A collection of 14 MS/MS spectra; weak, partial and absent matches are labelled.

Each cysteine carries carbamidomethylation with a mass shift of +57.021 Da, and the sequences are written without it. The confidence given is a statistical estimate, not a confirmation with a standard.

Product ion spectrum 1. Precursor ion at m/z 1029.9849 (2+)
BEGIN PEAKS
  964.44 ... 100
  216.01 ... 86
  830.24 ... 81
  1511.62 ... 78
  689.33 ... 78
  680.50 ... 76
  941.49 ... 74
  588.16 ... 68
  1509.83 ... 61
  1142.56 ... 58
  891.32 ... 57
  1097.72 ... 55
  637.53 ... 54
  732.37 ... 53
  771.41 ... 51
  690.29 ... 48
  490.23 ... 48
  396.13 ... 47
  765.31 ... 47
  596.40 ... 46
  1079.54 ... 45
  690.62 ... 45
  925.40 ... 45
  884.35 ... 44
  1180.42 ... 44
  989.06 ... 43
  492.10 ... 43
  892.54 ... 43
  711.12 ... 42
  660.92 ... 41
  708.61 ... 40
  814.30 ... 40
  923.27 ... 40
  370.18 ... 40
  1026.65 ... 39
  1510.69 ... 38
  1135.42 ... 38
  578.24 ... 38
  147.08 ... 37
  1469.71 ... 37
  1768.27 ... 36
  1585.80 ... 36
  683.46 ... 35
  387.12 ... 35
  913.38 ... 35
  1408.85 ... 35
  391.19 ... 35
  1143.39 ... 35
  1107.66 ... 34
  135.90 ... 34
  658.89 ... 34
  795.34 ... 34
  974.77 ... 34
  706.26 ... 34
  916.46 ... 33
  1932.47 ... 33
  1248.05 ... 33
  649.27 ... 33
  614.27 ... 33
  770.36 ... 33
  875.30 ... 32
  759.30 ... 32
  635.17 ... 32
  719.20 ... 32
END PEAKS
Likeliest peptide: no confident match

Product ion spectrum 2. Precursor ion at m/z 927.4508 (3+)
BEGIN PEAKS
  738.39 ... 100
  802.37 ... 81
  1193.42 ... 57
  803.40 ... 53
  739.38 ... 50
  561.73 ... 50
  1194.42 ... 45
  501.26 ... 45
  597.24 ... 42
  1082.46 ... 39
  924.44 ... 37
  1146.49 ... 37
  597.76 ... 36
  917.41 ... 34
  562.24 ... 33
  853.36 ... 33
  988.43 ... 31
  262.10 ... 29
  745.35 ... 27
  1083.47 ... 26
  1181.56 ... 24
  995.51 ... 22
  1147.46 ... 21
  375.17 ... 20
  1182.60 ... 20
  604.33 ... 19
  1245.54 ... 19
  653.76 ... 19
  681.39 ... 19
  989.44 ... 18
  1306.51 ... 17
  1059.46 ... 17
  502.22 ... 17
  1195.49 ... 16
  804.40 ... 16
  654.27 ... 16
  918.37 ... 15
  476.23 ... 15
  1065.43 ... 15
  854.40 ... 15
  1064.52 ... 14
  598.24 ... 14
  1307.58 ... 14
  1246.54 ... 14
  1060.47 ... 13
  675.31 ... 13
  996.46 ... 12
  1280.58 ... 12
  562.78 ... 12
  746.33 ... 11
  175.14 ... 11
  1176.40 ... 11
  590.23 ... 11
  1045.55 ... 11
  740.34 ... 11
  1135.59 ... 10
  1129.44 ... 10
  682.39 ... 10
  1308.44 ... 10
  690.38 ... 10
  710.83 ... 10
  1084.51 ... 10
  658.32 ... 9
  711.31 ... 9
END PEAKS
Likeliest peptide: no confident match

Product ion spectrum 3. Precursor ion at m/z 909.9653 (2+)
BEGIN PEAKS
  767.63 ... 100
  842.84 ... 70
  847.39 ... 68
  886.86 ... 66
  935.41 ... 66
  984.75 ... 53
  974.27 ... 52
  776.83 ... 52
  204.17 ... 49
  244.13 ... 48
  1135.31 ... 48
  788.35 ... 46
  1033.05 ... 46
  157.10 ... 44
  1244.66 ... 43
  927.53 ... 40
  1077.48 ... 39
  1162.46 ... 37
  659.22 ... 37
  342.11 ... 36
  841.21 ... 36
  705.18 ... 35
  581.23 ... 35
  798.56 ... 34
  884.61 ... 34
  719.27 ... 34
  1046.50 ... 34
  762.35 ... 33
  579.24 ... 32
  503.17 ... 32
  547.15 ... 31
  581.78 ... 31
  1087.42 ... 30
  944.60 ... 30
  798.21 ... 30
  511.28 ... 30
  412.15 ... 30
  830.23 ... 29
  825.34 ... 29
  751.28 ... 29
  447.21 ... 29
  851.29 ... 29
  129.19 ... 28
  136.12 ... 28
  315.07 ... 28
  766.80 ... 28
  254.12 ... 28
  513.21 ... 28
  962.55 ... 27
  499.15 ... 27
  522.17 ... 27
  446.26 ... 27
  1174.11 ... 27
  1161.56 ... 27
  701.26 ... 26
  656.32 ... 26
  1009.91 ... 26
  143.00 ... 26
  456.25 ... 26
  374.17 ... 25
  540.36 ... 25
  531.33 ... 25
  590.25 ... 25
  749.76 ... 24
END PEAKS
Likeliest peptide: no peptide assigned

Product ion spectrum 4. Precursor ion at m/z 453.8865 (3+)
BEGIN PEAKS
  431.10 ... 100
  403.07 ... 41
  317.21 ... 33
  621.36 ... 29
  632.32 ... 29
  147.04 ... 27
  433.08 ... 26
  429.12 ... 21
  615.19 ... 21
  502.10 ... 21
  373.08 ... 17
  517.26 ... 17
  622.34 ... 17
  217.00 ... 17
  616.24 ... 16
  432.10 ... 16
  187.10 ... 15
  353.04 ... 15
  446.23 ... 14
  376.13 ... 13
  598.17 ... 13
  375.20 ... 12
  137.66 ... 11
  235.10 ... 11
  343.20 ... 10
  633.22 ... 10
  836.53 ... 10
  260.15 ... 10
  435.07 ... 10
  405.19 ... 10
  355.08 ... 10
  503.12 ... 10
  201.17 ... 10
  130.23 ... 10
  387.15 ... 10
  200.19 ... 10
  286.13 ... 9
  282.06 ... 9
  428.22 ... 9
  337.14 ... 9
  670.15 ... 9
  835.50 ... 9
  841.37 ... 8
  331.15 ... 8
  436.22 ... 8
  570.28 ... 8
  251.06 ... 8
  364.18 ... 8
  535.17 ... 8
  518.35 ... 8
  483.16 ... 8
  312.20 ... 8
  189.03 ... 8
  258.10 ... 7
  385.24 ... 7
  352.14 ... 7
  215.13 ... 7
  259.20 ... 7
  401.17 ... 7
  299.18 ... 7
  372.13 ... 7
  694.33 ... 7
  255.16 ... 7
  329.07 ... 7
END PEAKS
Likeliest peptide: EELY[+79.9663]EIVKEK
Match confidence: 70%
Competing matches: none of these (confidence 30%)
What each peak is:
| m/z | ion |
|---|---|
| 147.04 | y1 |
| 258.10 | y2-H2O |
| 372.13 | b3 |
| 373.08 | y6^2 or b5^2 |
| 387.15 | y3-NH3 |
| 429.12 | b6^2 |
| 615.19 | b4 |

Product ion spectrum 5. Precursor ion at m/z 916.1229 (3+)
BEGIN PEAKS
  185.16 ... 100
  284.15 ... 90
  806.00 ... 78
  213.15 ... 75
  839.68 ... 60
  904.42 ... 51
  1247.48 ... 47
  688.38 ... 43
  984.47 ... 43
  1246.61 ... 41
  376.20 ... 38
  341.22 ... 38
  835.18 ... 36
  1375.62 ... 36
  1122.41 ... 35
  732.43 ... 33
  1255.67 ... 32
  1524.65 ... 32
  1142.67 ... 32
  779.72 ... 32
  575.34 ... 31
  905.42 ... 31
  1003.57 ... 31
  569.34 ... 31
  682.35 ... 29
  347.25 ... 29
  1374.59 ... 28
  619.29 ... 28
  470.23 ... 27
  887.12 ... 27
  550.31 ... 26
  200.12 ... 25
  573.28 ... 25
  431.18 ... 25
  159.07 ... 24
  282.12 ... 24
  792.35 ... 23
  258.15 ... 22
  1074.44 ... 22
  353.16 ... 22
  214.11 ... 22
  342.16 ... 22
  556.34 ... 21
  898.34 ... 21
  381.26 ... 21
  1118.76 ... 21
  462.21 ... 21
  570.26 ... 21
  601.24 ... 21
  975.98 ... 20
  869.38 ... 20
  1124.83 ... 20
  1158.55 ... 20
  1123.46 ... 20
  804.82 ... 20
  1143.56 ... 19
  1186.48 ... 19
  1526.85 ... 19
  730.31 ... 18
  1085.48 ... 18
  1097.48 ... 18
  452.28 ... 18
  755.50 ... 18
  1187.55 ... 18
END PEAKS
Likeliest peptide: unidentified

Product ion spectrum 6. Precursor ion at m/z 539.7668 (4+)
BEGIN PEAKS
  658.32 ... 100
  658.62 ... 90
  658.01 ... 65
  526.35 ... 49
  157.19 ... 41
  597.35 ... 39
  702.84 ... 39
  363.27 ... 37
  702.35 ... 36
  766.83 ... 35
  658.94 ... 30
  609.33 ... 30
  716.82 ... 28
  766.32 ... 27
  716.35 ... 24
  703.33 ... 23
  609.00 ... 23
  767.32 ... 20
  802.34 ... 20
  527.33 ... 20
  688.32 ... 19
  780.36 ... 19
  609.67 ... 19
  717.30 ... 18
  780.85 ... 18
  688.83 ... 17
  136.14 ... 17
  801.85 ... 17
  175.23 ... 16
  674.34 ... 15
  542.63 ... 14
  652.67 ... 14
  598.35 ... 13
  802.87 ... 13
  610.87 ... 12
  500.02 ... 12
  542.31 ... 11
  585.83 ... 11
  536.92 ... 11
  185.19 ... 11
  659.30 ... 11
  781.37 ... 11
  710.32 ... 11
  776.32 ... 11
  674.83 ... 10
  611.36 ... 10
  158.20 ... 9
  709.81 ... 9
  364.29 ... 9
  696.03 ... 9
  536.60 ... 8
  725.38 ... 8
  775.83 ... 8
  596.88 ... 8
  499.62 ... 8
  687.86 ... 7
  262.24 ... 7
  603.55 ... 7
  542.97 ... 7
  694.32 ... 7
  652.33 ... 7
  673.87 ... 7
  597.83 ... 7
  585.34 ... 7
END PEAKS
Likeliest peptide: not identified

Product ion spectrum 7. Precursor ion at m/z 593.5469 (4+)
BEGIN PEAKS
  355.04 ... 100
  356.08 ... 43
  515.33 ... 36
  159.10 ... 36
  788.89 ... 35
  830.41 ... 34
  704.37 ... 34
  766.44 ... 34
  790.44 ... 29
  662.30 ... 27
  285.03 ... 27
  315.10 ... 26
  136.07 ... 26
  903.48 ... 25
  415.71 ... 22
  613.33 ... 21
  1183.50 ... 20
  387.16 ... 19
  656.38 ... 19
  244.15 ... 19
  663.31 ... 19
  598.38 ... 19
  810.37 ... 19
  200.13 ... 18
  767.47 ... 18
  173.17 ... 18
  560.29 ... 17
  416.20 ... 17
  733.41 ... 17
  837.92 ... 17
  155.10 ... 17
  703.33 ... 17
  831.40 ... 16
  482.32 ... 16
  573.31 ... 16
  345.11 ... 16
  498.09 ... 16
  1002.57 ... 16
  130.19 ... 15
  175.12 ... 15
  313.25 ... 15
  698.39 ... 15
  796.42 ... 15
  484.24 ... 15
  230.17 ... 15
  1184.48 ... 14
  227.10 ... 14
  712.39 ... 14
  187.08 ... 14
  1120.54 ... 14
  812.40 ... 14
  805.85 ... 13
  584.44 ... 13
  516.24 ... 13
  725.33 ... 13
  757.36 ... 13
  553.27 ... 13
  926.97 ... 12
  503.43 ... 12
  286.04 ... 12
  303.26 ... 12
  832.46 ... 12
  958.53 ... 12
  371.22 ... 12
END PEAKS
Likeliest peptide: WGAAAGALCTTKPGAQPAM[+15.9949]PDRK
Match confidence: 99%
Error: +0.5 ppm
What each peak is:
| m/z | ion |
|---|---|
| 159.10 | immonium W |
| 244.15 | b2 |
| 303.26 | y2 |
| 315.10 | b3 |
| 415.71 | y7^2 |
| 515.33 | y4 |
| 516.24 | y4 M+1 |
| 656.38 | y12^2 |
| 662.30 | y5 |
| 698.39 | b8 |
| 733.41 | y6 |
| 757.36 | y14^2 |
| 812.40 | y7-H2O |
| 830.41 | y7 |
| 831.40 | y7 M+1 |
| 958.53 | y8 |
| 1183.50 | y11 |
| 1184.48 | y11 M+1 |

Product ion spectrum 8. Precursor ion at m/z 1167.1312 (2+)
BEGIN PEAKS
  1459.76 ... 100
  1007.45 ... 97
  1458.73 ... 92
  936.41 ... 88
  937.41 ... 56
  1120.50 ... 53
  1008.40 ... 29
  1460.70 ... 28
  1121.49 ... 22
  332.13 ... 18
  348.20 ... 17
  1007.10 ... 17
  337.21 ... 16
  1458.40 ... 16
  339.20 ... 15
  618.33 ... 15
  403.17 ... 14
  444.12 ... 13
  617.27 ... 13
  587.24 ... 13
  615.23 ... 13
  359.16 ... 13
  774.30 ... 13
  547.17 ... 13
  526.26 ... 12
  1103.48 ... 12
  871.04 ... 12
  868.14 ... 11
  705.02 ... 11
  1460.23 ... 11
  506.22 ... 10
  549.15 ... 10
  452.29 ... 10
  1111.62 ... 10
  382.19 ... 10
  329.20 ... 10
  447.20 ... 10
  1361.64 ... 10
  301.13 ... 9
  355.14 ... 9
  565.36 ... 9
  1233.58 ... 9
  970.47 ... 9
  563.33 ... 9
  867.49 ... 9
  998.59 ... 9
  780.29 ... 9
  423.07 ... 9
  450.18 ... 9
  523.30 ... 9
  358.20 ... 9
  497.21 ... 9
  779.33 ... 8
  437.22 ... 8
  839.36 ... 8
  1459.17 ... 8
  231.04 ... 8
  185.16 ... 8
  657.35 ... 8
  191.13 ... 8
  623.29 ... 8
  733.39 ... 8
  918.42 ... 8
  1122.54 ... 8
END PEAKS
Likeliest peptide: no confident match

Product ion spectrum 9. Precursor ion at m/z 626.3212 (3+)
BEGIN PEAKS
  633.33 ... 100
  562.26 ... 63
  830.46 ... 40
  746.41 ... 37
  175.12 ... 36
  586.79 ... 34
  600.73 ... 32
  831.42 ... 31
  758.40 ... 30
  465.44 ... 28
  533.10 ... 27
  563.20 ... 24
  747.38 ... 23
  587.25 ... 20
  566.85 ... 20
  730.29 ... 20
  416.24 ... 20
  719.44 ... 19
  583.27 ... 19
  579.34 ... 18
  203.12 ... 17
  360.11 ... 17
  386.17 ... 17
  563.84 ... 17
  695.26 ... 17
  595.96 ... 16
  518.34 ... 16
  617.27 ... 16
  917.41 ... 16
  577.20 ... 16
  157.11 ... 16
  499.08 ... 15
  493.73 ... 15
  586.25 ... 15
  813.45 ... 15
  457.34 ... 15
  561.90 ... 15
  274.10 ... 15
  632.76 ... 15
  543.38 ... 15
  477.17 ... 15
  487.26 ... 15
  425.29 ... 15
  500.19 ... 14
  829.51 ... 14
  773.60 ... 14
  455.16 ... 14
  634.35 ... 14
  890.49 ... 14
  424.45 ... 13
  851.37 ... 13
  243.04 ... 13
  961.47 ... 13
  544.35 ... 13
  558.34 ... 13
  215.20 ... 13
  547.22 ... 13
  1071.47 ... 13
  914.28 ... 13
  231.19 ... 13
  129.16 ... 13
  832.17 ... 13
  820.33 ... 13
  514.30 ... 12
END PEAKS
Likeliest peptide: not identified

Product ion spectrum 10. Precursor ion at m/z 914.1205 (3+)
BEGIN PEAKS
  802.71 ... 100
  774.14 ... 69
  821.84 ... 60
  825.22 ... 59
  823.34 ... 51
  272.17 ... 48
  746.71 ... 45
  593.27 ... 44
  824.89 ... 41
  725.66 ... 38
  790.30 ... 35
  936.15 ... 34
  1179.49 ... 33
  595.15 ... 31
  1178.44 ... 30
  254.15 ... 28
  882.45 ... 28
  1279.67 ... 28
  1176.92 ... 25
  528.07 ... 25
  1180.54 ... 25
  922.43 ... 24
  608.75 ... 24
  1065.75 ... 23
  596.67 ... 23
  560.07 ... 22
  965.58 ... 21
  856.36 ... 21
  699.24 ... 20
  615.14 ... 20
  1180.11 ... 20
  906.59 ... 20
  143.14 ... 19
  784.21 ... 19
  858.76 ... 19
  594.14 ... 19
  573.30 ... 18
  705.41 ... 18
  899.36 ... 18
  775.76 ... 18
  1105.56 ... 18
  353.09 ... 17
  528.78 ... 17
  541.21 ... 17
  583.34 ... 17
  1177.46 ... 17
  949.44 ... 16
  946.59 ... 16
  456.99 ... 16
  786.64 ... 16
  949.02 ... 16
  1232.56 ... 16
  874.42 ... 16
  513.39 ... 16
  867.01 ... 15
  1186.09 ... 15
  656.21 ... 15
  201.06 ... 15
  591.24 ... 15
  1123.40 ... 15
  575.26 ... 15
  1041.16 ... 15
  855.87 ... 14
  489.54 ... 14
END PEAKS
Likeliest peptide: no confident match

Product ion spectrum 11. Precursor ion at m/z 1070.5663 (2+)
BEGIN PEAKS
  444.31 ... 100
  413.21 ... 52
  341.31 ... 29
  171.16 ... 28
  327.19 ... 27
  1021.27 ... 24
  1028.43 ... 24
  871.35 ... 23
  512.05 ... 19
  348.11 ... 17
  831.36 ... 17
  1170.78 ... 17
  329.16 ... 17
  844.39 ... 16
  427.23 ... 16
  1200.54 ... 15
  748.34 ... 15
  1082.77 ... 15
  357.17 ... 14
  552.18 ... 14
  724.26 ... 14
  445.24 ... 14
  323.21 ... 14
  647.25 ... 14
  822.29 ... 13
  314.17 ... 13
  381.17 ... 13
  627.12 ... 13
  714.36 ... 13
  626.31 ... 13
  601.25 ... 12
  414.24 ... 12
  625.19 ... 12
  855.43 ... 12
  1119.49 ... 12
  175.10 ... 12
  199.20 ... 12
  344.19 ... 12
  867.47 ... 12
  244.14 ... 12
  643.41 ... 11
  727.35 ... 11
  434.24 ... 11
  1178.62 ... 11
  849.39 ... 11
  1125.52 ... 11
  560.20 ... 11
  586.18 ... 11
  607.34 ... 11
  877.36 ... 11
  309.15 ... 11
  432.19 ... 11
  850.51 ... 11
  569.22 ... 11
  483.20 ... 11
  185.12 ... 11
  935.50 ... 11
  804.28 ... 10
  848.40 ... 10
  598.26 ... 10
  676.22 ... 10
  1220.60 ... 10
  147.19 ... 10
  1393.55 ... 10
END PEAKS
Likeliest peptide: unidentified

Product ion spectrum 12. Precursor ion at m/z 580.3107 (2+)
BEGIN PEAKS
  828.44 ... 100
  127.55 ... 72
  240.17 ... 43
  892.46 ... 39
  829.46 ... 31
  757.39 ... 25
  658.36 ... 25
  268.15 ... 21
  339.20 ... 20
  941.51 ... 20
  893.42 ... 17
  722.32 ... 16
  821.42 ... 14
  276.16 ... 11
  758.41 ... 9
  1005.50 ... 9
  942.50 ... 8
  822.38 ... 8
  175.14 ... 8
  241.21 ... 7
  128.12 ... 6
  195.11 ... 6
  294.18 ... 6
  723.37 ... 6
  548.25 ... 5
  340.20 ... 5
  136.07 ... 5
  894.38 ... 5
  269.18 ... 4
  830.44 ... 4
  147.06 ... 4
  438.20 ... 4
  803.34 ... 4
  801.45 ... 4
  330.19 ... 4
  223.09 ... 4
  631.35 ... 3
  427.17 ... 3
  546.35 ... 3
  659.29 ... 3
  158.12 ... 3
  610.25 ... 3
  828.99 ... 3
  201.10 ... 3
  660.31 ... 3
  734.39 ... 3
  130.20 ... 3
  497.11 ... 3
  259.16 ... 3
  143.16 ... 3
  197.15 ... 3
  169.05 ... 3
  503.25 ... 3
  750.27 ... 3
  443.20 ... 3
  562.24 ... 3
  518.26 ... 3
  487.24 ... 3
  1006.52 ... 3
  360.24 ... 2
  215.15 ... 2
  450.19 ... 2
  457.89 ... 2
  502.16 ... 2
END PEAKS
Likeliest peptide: unassigned

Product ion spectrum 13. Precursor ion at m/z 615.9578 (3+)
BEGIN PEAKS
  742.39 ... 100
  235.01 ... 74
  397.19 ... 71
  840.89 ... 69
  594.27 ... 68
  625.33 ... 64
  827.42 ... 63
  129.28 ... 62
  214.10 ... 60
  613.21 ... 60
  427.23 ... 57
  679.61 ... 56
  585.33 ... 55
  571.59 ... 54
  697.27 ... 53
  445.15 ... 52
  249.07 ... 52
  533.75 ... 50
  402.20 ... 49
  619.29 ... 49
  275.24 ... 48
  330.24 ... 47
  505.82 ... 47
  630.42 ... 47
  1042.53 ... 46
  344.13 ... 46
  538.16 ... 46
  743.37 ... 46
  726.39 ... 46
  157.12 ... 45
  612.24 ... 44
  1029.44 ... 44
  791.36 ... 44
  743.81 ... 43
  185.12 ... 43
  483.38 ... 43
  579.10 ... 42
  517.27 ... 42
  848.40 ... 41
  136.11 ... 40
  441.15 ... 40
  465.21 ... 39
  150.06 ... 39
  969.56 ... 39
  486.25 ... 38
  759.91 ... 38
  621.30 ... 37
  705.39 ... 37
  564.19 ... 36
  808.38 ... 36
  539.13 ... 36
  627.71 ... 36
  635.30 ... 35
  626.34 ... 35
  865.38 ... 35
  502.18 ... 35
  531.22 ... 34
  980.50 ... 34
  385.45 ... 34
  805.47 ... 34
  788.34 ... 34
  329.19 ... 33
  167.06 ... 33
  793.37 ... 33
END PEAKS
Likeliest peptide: unknown

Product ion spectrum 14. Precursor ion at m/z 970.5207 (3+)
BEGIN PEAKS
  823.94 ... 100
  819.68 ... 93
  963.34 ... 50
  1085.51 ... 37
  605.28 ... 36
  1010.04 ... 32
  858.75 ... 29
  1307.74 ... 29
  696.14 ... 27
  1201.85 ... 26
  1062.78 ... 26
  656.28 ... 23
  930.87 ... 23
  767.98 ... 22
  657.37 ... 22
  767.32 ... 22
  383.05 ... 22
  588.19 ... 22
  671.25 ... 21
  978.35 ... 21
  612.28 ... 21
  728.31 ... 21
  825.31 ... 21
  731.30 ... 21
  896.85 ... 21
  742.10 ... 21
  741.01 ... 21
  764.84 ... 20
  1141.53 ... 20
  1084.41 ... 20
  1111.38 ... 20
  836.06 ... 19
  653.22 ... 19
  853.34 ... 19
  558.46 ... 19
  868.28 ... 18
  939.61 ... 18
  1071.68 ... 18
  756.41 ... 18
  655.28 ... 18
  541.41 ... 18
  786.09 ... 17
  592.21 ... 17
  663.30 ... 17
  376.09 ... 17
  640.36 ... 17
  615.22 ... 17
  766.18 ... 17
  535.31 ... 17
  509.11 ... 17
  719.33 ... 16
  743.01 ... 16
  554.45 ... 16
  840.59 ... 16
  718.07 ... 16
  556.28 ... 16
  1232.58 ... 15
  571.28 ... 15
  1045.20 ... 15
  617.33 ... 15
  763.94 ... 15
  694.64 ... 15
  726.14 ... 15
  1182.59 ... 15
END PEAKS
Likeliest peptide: none found

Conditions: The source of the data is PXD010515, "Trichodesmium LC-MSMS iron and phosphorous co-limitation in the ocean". This one is from Trichodesmium erythraeum IMS101. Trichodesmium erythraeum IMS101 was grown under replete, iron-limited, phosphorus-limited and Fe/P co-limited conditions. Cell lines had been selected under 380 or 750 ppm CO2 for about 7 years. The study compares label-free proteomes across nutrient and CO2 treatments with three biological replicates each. Conditions of this sample: strain: IMS101. Digestion was done with trypsin. Measurements were performed with Orbitrap Fusion as the instrument. Fragments were measured at unit resolution, so match them within 0.5 m/z.